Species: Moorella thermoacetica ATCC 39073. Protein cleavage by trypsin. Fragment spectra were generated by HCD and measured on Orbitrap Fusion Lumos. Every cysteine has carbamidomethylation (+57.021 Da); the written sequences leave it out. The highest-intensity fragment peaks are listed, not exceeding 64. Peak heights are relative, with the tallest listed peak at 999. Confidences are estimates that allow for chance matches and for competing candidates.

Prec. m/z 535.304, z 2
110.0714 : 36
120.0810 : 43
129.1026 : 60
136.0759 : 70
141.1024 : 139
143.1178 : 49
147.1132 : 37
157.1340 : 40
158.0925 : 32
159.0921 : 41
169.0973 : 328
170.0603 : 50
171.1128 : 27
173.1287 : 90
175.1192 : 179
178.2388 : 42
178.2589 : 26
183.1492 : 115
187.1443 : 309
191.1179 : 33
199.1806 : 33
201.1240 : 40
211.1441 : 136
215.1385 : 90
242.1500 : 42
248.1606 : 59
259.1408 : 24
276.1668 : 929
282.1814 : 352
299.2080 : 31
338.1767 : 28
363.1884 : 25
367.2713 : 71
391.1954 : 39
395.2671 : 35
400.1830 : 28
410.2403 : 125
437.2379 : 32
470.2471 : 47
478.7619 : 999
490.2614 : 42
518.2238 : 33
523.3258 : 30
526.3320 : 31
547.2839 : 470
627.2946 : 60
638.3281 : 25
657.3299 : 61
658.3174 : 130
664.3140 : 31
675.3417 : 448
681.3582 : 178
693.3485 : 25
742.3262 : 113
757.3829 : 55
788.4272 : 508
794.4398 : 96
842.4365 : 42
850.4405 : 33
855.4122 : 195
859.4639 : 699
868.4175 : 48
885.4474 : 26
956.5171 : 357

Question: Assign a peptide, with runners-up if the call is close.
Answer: IPALQGVDTR
P(correct): 99%
Competing matches: none close

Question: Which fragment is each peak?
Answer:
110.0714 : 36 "unassigned"
120.0810 : 43 "unassigned"
129.1026 : 60 "unassigned"
136.0759 : 70 "unassigned"
141.1024 : 139 "int(PA-CO)"
143.1178 : 49 "unassigned"
147.1132 : 37 "unassigned"
157.1340 : 40 "unassigned"
158.0925 : 32 "y1-NH3"
159.0921 : 41 "unassigned"
169.0973 : 328 "int(PA)"
170.0603 : 50 "unassigned"
171.1128 : 27 "unassigned"
173.1287 : 90 "unassigned"
175.1192 : 179 "y1"
178.2388 : 42 "unassigned"
178.2589 : 26 "unassigned"
183.1492 : 115 "a2"
187.1443 : 309 "unassigned"
191.1179 : 33 "unassigned"
199.1806 : 33 "unassigned"
201.1240 : 40 "unassigned"
211.1441 : 136 "b2"
215.1385 : 90 "unassigned"
242.1500 : 42 "int(LQ)"
248.1606 : 59 "unassigned"
259.1408 : 24 "y2-NH3"
276.1668 : 929 "y2"
282.1814 : 352 "b3"
299.2080 : 31 "unassigned"
338.1767 : 28 "y6++"
363.1884 : 25 "unassigned"
367.2713 : 71 "a4"
391.1954 : 39 "y3"
395.2671 : 35 "b4"
400.1830 : 28 "int(QGVD)"
410.2403 : 125 "int(PALQ)"
437.2379 : 32 "unassigned"
470.2471 : 47 "y9-NH3++"
478.7619 : 999 "y9++"
490.2614 : 42 "y4"
518.2238 : 33 "unassigned"
523.3258 : 30 "b5"
526.3320 : 31 "unassigned"
547.2839 : 470 "y5"
627.2946 : 60 "unassigned"
638.3281 : 25 "unassigned"
657.3299 : 61 "y6-H2O"
658.3174 : 130 "y6-NH3"
664.3140 : 31 "unassigned"
675.3417 : 448 "y6"
681.3582 : 178 "unassigned"
693.3485 : 25 "unassigned"
742.3262 : 113 "unassigned"
757.3829 : 55 "unassigned"
788.4272 : 508 "y7"
794.4398 : 96 "b8"
842.4365 : 42 "y8-NH3"
850.4405 : 33 "unassigned"
855.4122 : 195 "unassigned"
859.4639 : 699 "y8"
868.4175 : 48 "unassigned"
885.4474 : 26 "unassigned"
956.5171 : 357 "y9"

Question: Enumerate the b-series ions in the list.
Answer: b2, b3, b4, b5 and b8.